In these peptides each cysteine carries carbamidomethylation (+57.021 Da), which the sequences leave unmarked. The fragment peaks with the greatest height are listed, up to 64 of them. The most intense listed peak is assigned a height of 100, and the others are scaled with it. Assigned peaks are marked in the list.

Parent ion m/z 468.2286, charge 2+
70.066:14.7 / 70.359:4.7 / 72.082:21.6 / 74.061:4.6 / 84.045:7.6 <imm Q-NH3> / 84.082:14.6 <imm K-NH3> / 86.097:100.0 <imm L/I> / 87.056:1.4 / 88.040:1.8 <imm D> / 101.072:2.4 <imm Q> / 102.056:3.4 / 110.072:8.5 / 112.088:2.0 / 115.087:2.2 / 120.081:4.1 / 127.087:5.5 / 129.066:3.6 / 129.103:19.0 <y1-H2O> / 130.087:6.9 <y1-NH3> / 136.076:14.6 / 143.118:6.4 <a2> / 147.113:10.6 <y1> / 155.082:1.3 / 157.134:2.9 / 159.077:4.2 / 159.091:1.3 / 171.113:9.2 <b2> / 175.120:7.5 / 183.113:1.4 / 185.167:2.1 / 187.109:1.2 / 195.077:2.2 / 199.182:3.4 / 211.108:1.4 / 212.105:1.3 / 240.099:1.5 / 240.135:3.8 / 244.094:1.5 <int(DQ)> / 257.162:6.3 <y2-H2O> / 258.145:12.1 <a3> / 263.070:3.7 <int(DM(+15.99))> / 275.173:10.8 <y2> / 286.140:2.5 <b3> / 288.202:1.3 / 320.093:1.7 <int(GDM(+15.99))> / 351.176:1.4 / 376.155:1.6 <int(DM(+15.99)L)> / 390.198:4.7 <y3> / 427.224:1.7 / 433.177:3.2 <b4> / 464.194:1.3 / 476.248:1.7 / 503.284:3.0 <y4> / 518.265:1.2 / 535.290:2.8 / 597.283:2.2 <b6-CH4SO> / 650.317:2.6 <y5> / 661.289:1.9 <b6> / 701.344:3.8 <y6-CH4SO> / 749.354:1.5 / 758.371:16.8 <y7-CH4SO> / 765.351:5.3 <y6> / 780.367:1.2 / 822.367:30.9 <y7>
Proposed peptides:
  LGDM(+15.99)LDQK: 99%
Modifications: oxidation on M4
Formula: C38H66N10O15S
Error: -0.4 ppm
Explained intensity: 68%
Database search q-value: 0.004
Protein: Glucose-6-phosphate 1-dehydrogenase (zwf, A0A7H8UFQ9)
Taxon: Enterobacter cloacae
Neutral mass: 934.443 Da

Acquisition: Species sampled: Enterobacter cloacae. The sample: strain: ATCC 23355; material: cell lysate; extract: streptavidin enrichment of click-labelled proteins. Proteins were digested with trypsin. MS used: Q Exactive Plus. Charge deconvolution was applied to those fragments whose charge was readable.